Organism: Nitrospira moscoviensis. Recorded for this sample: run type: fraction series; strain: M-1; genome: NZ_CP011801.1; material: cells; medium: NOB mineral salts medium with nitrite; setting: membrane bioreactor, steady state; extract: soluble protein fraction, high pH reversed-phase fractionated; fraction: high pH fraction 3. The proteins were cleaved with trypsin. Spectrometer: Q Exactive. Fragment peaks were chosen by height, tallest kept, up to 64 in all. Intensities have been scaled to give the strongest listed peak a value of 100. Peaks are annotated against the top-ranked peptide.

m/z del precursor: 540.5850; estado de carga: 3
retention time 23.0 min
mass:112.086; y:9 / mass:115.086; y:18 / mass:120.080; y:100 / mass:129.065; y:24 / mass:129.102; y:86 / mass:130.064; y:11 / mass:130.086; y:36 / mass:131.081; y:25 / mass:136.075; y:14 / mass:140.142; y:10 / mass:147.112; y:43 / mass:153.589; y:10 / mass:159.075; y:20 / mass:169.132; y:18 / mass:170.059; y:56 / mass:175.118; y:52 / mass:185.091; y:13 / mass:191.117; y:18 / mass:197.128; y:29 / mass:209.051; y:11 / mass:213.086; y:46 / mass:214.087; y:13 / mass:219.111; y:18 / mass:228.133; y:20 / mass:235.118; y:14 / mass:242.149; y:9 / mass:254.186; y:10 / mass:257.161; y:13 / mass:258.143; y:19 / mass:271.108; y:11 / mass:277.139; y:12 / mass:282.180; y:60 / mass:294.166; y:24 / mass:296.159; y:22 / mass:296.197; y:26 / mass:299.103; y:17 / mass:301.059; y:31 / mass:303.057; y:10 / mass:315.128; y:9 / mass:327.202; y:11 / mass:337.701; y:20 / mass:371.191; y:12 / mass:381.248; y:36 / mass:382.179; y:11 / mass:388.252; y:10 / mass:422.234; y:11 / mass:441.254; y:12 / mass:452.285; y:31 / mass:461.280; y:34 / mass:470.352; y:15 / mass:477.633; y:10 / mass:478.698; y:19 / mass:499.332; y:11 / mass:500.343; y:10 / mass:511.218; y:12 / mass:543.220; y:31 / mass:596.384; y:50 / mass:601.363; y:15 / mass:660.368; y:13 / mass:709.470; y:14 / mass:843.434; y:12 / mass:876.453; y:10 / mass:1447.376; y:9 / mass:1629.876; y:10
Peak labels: y1 at 147.11 | y3 at 422.23 | b2 at 294.17 | b8^2 at 478.70 | b9^2 at 543.22 | y1-18 at 129.10 | y1-17 at 130.09 | y2-18 at 257.16 | y2-17 at 258.14 | b2-17 at 277.14 | immonium R-17 at 112.09 | immonium F at 120.08
Interpretation: HRPSM[Oxidation]SDEELFQK
Match probability: 0.90
Modified residues: oxidation on M5
Chemical formula: C68H106N20O24S
Matched intensity: 28%
Bond coverage: 5 of 12
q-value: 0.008
Taxon: Nitrospira moscoviensis
Observed mass: 1618.733 Da